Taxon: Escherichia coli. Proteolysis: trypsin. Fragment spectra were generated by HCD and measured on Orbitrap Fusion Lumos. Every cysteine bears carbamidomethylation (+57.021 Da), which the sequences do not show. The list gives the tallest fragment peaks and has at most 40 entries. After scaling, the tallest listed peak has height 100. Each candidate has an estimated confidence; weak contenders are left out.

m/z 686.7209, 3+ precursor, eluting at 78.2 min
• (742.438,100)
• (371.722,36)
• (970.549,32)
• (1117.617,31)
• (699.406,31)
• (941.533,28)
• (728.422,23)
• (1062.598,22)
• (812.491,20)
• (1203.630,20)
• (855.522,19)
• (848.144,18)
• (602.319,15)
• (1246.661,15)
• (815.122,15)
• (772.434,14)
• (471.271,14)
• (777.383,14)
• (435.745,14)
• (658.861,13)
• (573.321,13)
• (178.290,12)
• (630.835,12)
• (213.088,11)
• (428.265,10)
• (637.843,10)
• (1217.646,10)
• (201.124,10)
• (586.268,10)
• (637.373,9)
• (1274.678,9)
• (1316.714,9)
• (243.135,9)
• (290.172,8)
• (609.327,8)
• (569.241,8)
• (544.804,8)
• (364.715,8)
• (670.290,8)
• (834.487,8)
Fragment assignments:
ion	m/z
y6	742.438
y6++	371.722
y8	970.549
y9	1117.617
b7	699.406
b9	941.533
b8	812.491
b11	1203.630
y7	855.522
b11++	602.319
y10	1246.661
b9++	471.271
b12++	658.861
y7++	428.265
int(TV)	201.124
b12	1316.714
int(IE)	243.135
y2	290.172
b10++	544.804
Sequences that fit: {"VKVGDTVIEFDLPLLEE(+14.02)K": 0.40}
Observed mass: 2057.141 Da